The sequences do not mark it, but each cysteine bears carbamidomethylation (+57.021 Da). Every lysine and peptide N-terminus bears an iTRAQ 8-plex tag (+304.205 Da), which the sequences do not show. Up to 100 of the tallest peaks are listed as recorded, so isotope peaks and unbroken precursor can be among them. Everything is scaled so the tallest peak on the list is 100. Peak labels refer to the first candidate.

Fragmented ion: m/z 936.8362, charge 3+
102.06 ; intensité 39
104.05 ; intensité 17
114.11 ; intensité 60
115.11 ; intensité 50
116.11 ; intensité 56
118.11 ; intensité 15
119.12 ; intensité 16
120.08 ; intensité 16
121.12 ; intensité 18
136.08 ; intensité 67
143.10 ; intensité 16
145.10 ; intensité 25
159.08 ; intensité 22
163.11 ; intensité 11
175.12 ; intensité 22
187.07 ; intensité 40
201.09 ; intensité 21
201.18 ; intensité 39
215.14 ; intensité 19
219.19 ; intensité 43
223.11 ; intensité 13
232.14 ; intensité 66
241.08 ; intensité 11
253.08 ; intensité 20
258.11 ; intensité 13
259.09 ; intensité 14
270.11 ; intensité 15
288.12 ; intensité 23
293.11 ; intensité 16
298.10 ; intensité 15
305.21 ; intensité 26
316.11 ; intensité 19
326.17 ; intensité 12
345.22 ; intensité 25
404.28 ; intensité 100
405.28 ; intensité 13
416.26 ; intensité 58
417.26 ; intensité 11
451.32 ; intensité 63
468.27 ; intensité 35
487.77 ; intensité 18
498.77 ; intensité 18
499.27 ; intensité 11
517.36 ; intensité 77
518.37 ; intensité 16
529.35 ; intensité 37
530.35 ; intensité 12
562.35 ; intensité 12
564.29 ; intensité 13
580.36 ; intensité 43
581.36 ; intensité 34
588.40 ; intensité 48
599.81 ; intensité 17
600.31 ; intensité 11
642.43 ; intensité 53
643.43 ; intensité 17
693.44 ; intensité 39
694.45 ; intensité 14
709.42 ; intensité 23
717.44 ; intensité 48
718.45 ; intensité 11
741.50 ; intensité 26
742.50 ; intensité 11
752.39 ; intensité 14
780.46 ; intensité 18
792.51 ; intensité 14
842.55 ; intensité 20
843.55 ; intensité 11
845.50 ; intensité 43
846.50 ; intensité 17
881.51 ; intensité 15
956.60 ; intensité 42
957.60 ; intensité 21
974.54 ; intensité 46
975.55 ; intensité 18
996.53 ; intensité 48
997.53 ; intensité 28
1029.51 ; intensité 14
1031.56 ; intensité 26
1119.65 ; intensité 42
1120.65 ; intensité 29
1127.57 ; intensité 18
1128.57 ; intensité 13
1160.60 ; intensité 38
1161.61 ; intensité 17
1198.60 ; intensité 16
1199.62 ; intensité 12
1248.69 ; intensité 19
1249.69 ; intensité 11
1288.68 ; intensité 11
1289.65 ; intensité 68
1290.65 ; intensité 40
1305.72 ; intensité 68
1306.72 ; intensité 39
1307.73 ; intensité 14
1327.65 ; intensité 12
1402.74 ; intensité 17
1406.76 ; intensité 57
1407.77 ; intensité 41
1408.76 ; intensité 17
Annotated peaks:
175.12: y1 +R
232.14: y2 +G
345.22: y3 +I
416.26: y4 +A
529.35: y5 +I
642.43: y6 +I
741.50: y7 +V
842.55: y8 +T
1119.65: y10 +YN
1248.69: y11 +E
1305.72: y12 +G
1406.76: y13 +T
404.28: b1 +V
517.36: b2 +I
588.40: b3 +A
717.44: b4 +E
845.50: b5 +Q
974.54: b6 +E
1031.56: b7 +G
1160.60: b8 +E
1289.65: b9 +E
1402.74: b10 +I
1288.68: y12-NH3
159.08: int TG
187.07: int EG
201.09: int AE
215.14: int IT
241.08: int EE-H2O
258.11: int EQ
259.09: int EE
270.11: int TGE-H2O
288.12: int TGE
293.11: int EY
298.10: int EGE-H2O
316.11: int EGE
102.06: E immonium
136.08: Y immonium
305.21: intact tag
114.11: reporter ion
115.11: reporter ion
116.11: reporter ion
118.11: reporter ion
119.12: reporter ion
121.12: reporter ion
405.28: b1 isotope
417.26: y4 isotope
518.37: b2 isotope
530.35: y5 isotope
643.43: y6 isotope
718.45: b4 isotope
742.50: y7 isotope
843.55: y8 isotope
846.50: b5 isotope
975.55: b6 isotope
1120.65: y10 isotope
1161.61: b8 isotope
1249.69: y11 isotope
1290.65: b9 isotope
1306.72: y12 isotope
1307.73: y12 2nd isotope
1407.77: y13 isotope
1408.76: y13 2nd isotope
ID: VIAEQEGEEITGEYNTVIIAIGR [99%]
Mods: only the fixed ones; Formula: C116[13C]7H202N31[15N]O42; Calculated mass: 2807.4860 Da; Bond coverage: 21 of 22; Measured neutral mass: 2807.487 Da

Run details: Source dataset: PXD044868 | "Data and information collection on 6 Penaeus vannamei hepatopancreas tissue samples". Derived from Penaeus vannamei. Digestion was done with trypsin. The spectra were recorded on Q Exactive HF.